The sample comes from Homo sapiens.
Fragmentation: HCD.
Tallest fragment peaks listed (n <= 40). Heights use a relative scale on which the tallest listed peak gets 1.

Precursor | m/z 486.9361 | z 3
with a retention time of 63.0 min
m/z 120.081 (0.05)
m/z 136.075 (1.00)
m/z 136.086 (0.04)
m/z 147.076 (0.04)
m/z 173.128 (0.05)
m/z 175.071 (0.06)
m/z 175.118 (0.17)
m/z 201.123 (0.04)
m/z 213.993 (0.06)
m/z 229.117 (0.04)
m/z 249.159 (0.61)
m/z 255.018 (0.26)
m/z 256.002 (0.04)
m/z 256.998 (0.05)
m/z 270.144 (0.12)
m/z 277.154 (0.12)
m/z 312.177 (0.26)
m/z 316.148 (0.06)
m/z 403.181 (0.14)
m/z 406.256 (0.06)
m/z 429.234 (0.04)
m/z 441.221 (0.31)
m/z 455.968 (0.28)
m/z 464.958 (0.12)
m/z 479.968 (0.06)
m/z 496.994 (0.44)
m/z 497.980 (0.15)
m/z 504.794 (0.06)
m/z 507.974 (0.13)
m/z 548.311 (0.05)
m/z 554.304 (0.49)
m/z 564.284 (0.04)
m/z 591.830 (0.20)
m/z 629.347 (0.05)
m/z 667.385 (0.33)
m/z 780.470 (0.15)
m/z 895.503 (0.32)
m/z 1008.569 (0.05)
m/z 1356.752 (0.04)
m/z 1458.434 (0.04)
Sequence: YLSSLDLLLEHR
Conf.: 99%
PTMs: none; Theoretical neutral mass: 1457.7878 Da; Bond coverage: 10 of 11; Protein: ADP-ribose glycohydrolase MACROD1 (MACROD1, Q9BQ69); Position in protein: 247-258; Order not fixed by the main ion series: Y1-L2
Explained peaks:
mz,ion
136.075,imm Y
147.076,int(SS-CO)
173.128,int(LS-CO)
175.071,int(SS)
175.118,y1
201.123,int(LS)
229.117,int(LD)
249.159,a2
277.154,b2
312.177,y2
316.148,int(SLD)
403.181,int(SSLD)
429.234,int(SLDL)
441.221,y3
504.794,y8(2+)
548.311,y9(2+)
554.304,y4
591.830,y10(2+)
667.385,y5
780.470,y6
895.503,y7